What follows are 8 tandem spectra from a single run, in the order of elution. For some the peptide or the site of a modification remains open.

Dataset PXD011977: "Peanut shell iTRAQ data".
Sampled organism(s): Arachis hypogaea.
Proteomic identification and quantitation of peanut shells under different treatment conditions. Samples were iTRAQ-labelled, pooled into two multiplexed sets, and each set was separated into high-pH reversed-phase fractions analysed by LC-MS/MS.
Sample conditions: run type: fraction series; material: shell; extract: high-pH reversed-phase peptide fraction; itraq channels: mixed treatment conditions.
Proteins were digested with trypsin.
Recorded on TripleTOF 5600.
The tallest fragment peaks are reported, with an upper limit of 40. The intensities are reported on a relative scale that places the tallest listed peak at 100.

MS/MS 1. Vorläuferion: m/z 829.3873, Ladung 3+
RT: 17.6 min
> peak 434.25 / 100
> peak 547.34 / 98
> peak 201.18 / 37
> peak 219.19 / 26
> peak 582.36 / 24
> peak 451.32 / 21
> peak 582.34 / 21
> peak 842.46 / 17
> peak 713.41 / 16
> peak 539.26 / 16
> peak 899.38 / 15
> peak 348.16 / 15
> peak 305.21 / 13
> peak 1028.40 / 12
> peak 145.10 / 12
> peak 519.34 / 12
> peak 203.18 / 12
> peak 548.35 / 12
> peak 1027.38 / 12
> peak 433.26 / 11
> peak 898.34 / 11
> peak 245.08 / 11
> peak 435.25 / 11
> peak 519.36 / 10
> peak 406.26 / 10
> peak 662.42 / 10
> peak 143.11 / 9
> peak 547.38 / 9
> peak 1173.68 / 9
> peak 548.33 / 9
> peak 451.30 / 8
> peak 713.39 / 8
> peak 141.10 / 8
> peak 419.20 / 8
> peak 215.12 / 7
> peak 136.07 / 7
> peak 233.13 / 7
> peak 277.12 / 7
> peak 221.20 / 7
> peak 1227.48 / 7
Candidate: (itraq8)-EIPPTQDEDDEAEMMK(itraq8)
Match probability: 90%
Chemical formula: C90[13C]14H168N24[15N]2O39S2
Share of listed intensity explained: 46%
Backbone bonds with an ion: 6 of 15
What each peak is:
> peak 434.25 / 100 b1
> peak 547.34 / 98 b2
> peak 201.18 / 37 ?
> peak 219.19 / 26 ?
> peak 582.36 / 24 y2
> peak 451.32 / 21 y1
> peak 582.34 / 21 ?
> peak 842.46 / 17 y4
> peak 713.41 / 16 y3
> peak 539.26 / 16 ?
> peak 899.38 / 15 ?
> peak 348.16 / 15 ?
> peak 305.21 / 13 ?
> peak 1028.40 / 12 ?
> peak 145.10 / 12 ?
> peak 519.34 / 12 a2
> peak 203.18 / 12 ?
> peak 548.35 / 12 ?
> peak 1027.38 / 12 ?
> peak 433.26 / 11 ?
> peak 898.34 / 11 ?
> peak 245.08 / 11 internal DE
> peak 435.25 / 11 ?
> peak 519.36 / 10 ?
> peak 406.26 / 10 a1
> peak 662.42 / 10 ?
> peak 143.11 / 9 ?
> peak 547.38 / 9 ?
> peak 1173.68 / 9 ?
> peak 548.33 / 9 ?
> peak 451.30 / 8 ?
> peak 713.39 / 8 ?
> peak 141.10 / 8 ?
> peak 419.20 / 8 ?
> peak 215.12 / 7 ?
> peak 136.07 / 7 ?
> peak 233.13 / 7 ?
> peak 277.12 / 7 ?
> peak 221.20 / 7 ?
> peak 1227.48 / 7 ?

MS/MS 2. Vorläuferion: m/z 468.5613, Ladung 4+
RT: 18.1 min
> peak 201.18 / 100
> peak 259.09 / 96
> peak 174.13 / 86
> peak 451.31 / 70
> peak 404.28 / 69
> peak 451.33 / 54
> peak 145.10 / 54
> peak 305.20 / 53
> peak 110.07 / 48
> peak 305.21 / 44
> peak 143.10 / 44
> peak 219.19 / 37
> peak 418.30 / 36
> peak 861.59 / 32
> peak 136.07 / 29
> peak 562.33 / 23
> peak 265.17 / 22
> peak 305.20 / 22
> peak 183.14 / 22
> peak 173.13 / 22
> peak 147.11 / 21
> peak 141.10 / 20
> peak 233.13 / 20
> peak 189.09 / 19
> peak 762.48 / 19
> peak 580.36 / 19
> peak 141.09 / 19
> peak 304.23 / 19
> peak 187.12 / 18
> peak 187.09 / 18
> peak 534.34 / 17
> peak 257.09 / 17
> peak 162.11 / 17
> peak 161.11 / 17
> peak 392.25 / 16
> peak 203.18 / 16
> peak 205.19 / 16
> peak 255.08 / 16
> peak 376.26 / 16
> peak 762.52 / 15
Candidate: (itraq8)-VPLLARPAAVQK(itraq8)
Match probability: 60%
What each peak is:
> peak 201.18 / 100 ?
> peak 259.09 / 96 ?
> peak 174.13 / 86 ?
> peak 451.31 / 70 y1
> peak 404.28 / 69 b1
> peak 451.33 / 54 ?
> peak 145.10 / 54 ?
> peak 305.20 / 53 ?
> peak 110.07 / 48 ?
> peak 305.21 / 44 tag ion
> peak 143.10 / 44 ?
> peak 219.19 / 37 ?
> peak 418.30 / 36 ?
> peak 861.59 / 32 ?
> peak 136.07 / 29 ?
> peak 562.33 / 23 ?
> peak 265.17 / 22 ?
> peak 305.20 / 22 ?
> peak 183.14 / 22 ?
> peak 173.13 / 22 ?
> peak 147.11 / 21 ?
> peak 141.10 / 20 ?
> peak 233.13 / 20 ?
> peak 189.09 / 19 ?
> peak 762.48 / 19 ?
> peak 580.36 / 19 ?
> peak 141.09 / 19 ?
> peak 304.23 / 19 ?
> peak 187.12 / 18 ?
> peak 187.09 / 18 ?
> peak 534.34 / 17 ?
> peak 257.09 / 17 ?
> peak 162.11 / 17 ?
> peak 161.11 / 17 ?
> peak 392.25 / 16 ?
> peak 203.18 / 16 ?
> peak 205.19 / 16 ?
> peak 255.08 / 16 ?
> peak 376.26 / 16 ?
> peak 762.52 / 15 ?

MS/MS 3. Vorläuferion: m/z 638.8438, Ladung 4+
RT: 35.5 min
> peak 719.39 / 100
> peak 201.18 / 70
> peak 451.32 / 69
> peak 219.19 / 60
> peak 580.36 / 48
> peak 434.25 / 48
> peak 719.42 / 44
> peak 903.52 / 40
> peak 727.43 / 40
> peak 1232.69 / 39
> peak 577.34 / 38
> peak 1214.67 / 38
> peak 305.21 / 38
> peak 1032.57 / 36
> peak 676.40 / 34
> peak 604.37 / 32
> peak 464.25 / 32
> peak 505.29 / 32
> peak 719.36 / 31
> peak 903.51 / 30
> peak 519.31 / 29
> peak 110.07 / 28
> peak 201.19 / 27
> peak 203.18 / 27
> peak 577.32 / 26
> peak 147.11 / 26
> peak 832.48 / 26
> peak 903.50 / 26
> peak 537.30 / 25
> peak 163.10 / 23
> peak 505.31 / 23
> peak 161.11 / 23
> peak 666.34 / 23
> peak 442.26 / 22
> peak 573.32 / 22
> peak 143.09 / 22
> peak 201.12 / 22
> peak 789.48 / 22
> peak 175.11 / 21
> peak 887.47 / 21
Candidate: (itraq8)-RIEAEELSLDSSEIVITSTR
Match probability: 90%
Chemical formula: C101[13C]7H186N29[15N]O40
Share of listed intensity explained: 22%
Backbone bonds with an ion: 8 of 19
What each peak is:
> peak 719.39 / 100 ?
> peak 201.18 / 70 ?
> peak 451.32 / 69 ?
> peak 219.19 / 60 ?
> peak 580.36 / 48 ?
> peak 434.25 / 48 ?
> peak 719.42 / 44 ?
> peak 903.52 / 40 b5
> peak 727.43 / 40 ?
> peak 1232.69 / 39 b8
> peak 577.34 / 38 y5
> peak 1214.67 / 38 b8-18
> peak 305.21 / 38 ?
> peak 1032.57 / 36 b6
> peak 676.40 / 34 y6
> peak 604.37 / 32 ?
> peak 464.25 / 32 y4
> peak 505.29 / 32 ?
> peak 719.36 / 31 ?
> peak 903.51 / 30 ?
> peak 519.31 / 29 ?
> peak 110.07 / 28 ?
> peak 201.19 / 27 ?
> peak 203.18 / 27 ?
> peak 577.32 / 26 ?
> peak 147.11 / 26 ?
> peak 832.48 / 26 ?
> peak 903.50 / 26 ?
> peak 537.30 / 25 ?
> peak 163.10 / 23 ?
> peak 505.31 / 23 ?
> peak 161.11 / 23 ?
> peak 666.34 / 23 ?
> peak 442.26 / 22 ?
> peak 573.32 / 22 b7(2+)
> peak 143.09 / 22 ?
> peak 201.12 / 22 ?
> peak 789.48 / 22 y7
> peak 175.11 / 21 ?
> peak 887.47 / 21 ?
Apparently also in the isolation window: (itraq8)-EAVDIAVNAFEK(itraq8) (3+), giving y2 (580.36), b3 (604.37), b4 (719.39), y3 (727.43), b5 (832.48), b6 (903.51)

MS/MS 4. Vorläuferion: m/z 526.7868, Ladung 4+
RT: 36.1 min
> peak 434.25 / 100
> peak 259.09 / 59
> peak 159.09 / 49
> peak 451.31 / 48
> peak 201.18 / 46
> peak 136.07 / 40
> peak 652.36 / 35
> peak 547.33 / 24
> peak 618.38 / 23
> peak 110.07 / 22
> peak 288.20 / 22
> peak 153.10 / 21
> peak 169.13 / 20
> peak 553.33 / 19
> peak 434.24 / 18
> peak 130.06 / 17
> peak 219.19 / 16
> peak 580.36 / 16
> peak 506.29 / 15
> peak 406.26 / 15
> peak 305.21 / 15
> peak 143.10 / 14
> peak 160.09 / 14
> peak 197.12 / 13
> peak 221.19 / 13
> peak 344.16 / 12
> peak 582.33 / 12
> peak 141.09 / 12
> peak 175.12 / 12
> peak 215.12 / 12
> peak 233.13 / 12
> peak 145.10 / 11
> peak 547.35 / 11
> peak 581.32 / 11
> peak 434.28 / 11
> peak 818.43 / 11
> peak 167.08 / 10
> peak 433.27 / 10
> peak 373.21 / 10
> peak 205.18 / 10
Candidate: (itraq8)-EIAPVMTEYWEK(itraq8)
Match probability: 90%
Chemical formula: C83[13C]14H150N20[15N]2O27S
Share of listed intensity explained: 38%
Backbone bonds with an ion: 5 of 11
What each peak is:
> peak 434.25 / 100 b1
> peak 259.09 / 59 ?
> peak 159.09 / 49 W immonium
> peak 451.31 / 48 y1
> peak 201.18 / 46 ?
> peak 136.07 / 40 Y immonium
> peak 652.36 / 35 ?
> peak 547.33 / 24 b2
> peak 618.38 / 23 b3
> peak 110.07 / 22 ?
> peak 288.20 / 22 ?
> peak 153.10 / 21 ?
> peak 169.13 / 20 ?
> peak 553.33 / 19 ?
> peak 434.24 / 18 ?
> peak 130.06 / 17 ?
> peak 219.19 / 16 ?
> peak 580.36 / 16 y2
> peak 506.29 / 15 ?
> peak 406.26 / 15 a1
> peak 305.21 / 15 tag ion
> peak 143.10 / 14 ?
> peak 160.09 / 14 ?
> peak 197.12 / 13 ?
> peak 221.19 / 13 ?
> peak 344.16 / 12 ?
> peak 582.33 / 12 ?
> peak 141.09 / 12 ?
> peak 175.12 / 12 ?
> peak 215.12 / 12 ?
> peak 233.13 / 12 ?
> peak 145.10 / 11 ?
> peak 547.35 / 11 ?
> peak 581.32 / 11 ?
> peak 434.28 / 11 ?
> peak 818.43 / 11 ?
> peak 167.08 / 10 ?
> peak 433.27 / 10 ?
> peak 373.21 / 10 ?
> peak 205.18 / 10 ?

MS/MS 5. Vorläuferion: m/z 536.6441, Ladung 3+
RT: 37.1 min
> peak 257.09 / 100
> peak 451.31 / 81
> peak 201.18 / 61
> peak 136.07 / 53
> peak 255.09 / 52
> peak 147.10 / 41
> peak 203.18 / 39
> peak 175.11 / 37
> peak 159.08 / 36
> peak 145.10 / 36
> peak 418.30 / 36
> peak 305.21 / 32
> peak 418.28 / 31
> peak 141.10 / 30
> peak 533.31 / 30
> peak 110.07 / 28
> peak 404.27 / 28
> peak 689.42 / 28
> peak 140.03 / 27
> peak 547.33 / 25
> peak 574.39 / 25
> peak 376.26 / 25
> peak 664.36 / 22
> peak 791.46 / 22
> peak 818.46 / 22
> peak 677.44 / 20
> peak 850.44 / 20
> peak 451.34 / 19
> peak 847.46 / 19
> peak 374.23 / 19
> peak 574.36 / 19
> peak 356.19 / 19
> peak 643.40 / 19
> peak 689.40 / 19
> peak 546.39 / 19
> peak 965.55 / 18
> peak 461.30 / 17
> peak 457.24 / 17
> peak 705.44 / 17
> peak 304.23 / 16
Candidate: (itraq8)-RLDEFLNQLR
Match probability: 55%
What each peak is:
> peak 257.09 / 100 ?
> peak 451.31 / 81 ?
> peak 201.18 / 61 ?
> peak 136.07 / 53 ?
> peak 255.09 / 52 ?
> peak 147.10 / 41 ?
> peak 203.18 / 39 ?
> peak 175.11 / 37 ?
> peak 159.08 / 36 ?
> peak 145.10 / 36 ?
> peak 418.30 / 36 ?
> peak 305.21 / 32 ?
> peak 418.28 / 31 ?
> peak 141.10 / 30 ?
> peak 533.31 / 30 ?
> peak 110.07 / 28 ?
> peak 404.27 / 28 ?
> peak 689.42 / 28 b3
> peak 140.03 / 27 ?
> peak 547.33 / 25 ?
> peak 574.39 / 25 b2
> peak 376.26 / 25 ?
> peak 664.36 / 22 ?
> peak 791.46 / 22 ?
> peak 818.46 / 22 b4
> peak 677.44 / 20 ?
> peak 850.44 / 20 ?
> peak 451.34 / 19 ?
> peak 847.46 / 19 ?
> peak 374.23 / 19 ?
> peak 574.36 / 19 ?
> peak 356.19 / 19 ?
> peak 643.40 / 19 y5
> peak 689.40 / 19 ?
> peak 546.39 / 19 ?
> peak 965.55 / 18 b5
> peak 461.30 / 17 ?
> peak 457.24 / 17 ?
> peak 705.44 / 17 ?
> peak 304.23 / 16 ?

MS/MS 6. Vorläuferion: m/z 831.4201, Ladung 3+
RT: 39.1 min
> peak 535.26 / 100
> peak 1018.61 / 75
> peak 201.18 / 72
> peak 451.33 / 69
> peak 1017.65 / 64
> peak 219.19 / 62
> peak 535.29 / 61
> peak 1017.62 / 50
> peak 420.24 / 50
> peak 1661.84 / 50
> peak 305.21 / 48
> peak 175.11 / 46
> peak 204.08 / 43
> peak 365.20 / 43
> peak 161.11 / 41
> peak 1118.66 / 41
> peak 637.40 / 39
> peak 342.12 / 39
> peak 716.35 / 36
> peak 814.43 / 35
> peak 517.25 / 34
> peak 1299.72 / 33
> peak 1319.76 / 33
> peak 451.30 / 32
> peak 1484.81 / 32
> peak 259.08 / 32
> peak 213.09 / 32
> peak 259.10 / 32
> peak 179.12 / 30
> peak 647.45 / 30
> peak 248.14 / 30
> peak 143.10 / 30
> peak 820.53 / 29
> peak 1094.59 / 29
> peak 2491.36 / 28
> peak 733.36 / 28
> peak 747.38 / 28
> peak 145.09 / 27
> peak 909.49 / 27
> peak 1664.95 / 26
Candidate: (itraq8)-DDPTVPDESNTPTFATVILR
Match probability: 90%
Chemical formula: C102[13C]7H174N27[15N]O38
Share of listed intensity explained: 25%
Backbone bonds with an ion: 6 of 19
What each peak is:
> peak 535.26 / 100 b2
> peak 1018.61 / 75 ?
> peak 201.18 / 72 ?
> peak 451.33 / 69 ?
> peak 1017.65 / 64 ?
> peak 219.19 / 62 ?
> peak 535.29 / 61 ?
> peak 1017.62 / 50 y9
> peak 420.24 / 50 b1
> peak 1661.84 / 50 ?
> peak 305.21 / 48 tag ion
> peak 175.11 / 46 ?
> peak 204.08 / 43 ?
> peak 365.20 / 43 ?
> peak 161.11 / 41 ?
> peak 1118.66 / 41 y10
> peak 637.40 / 39 ?
> peak 342.12 / 39 ?
> peak 716.35 / 36 ?
> peak 814.43 / 35 b5-18
> peak 517.25 / 34 b2-18
> peak 1299.72 / 33 ?
> peak 1319.76 / 33 y12
> peak 451.30 / 32 ?
> peak 1484.81 / 32 ?
> peak 259.08 / 32 ?
> peak 213.09 / 32 ?
> peak 259.10 / 32 ?
> peak 179.12 / 30 ?
> peak 647.45 / 30 ?
> peak 248.14 / 30 ?
> peak 143.10 / 30 ?
> peak 820.53 / 29 ?
> peak 1094.59 / 29 ?
> peak 2491.36 / 28 ?
> peak 733.36 / 28 b4
> peak 747.38 / 28 ?
> peak 145.09 / 27 ?
> peak 909.49 / 27 ?
> peak 1664.95 / 26 ?

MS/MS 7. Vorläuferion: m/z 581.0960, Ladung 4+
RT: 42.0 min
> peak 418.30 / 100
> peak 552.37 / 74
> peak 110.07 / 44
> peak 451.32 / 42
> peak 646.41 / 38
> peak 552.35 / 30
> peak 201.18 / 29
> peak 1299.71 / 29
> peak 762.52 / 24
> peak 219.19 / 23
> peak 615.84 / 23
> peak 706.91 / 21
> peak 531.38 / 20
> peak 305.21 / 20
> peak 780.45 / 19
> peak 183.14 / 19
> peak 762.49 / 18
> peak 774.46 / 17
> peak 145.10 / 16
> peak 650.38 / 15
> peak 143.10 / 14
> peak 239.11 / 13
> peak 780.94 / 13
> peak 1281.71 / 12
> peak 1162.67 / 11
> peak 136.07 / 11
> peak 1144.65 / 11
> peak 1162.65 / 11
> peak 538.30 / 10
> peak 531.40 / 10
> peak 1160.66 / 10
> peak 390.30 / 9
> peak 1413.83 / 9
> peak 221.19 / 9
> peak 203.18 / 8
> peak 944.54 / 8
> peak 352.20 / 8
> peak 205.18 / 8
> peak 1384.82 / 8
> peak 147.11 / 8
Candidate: (itraq8)-LLDQTSVTHLFPITK(itraq8)
Match probability: 99%
Chemical formula: C93[13C]14H177N25[15N]2O29
Share of listed intensity explained: 55%
Backbone bonds with an ion: 10 of 14
What each peak is:
> peak 418.30 / 100 b1
> peak 552.37 / 74 y2
> peak 110.07 / 44 ?
> peak 451.32 / 42 y1
> peak 646.41 / 38 b3
> peak 552.35 / 30 ?
> peak 201.18 / 29 ?
> peak 1299.71 / 29 b9
> peak 762.52 / 24 ?
> peak 219.19 / 23 ?
> peak 615.84 / 23 ?
> peak 706.91 / 21 b10(2+)
> peak 531.38 / 20 b2
> peak 305.21 / 20 ?
> peak 780.45 / 19 b11(2+)
> peak 183.14 / 19 ?
> peak 762.49 / 18 y4
> peak 774.46 / 17 b4
> peak 145.10 / 16 ?
> peak 650.38 / 15 ?
> peak 143.10 / 14 ?
> peak 239.11 / 13 internal TH
> peak 780.94 / 13 ?
> peak 1281.71 / 12 b9-18
> peak 1162.67 / 11 b8
> peak 136.07 / 11 ?
> peak 1144.65 / 11 b8-18
> peak 1162.65 / 11 ?
> peak 538.30 / 10 ?
> peak 531.40 / 10 ?
> peak 1160.66 / 10 ?
> peak 390.30 / 9 a1
> peak 1413.83 / 9 ?
> peak 221.19 / 9 ?
> peak 203.18 / 8 ?
> peak 944.54 / 8 b6-18
> peak 352.20 / 8 internal THL
> peak 205.18 / 8 ?
> peak 1384.82 / 8 ?
> peak 147.11 / 8 ?

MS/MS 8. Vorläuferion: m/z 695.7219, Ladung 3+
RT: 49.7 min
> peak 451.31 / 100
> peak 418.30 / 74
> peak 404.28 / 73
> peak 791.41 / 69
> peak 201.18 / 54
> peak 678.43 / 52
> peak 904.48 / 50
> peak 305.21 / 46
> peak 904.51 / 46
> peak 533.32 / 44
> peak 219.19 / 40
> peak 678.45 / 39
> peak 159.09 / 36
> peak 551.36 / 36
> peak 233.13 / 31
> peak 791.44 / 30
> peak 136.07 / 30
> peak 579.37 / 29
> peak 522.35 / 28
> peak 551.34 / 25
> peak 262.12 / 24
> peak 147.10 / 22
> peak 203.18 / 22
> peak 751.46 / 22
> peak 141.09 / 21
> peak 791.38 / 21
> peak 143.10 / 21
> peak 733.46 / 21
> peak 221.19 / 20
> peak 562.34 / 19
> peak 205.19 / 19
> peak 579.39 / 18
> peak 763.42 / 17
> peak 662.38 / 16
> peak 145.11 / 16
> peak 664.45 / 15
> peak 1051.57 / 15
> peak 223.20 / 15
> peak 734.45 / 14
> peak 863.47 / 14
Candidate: (itraq8)-LDEEIFNELVQK(itraq8)
Match probability: 99%
Chemical formula: C80[13C]14H153N21[15N]2O29
Share of listed intensity explained: 34%
Backbone bonds with an ion: 8 of 11
What each peak is:
> peak 451.31 / 100 y1
> peak 418.30 / 74 b1
> peak 404.28 / 73 ?
> peak 791.41 / 69 b4
> peak 201.18 / 54 ?
> peak 678.43 / 52 ?
> peak 904.48 / 50 b5
> peak 305.21 / 46 ?
> peak 904.51 / 46 ?
> peak 533.32 / 44 b2
> peak 219.19 / 40 ?
> peak 678.45 / 39 y3
> peak 159.09 / 36 ?
> peak 551.36 / 36 ?
> peak 233.13 / 31 ?
> peak 791.44 / 30 ?
> peak 136.07 / 30 ?
> peak 579.37 / 29 y2
> peak 522.35 / 28 ?
> peak 551.34 / 25 ?
> peak 262.12 / 24 ?
> peak 147.10 / 22 ?
> peak 203.18 / 22 ?
> peak 751.46 / 22 ?
> peak 141.09 / 21 ?
> peak 791.38 / 21 ?
> peak 143.10 / 21 ?
> peak 733.46 / 21 ?
> peak 221.19 / 20 ?
> peak 562.34 / 19 y2-17
> peak 205.19 / 19 ?
> peak 579.39 / 18 ?
> peak 763.42 / 17 ?
> peak 662.38 / 16 ?
> peak 145.11 / 16 ?
> peak 664.45 / 15 ?
> peak 1051.57 / 15 b6
> peak 223.20 / 15 ?
> peak 734.45 / 14 ?
> peak 863.47 / 14 ?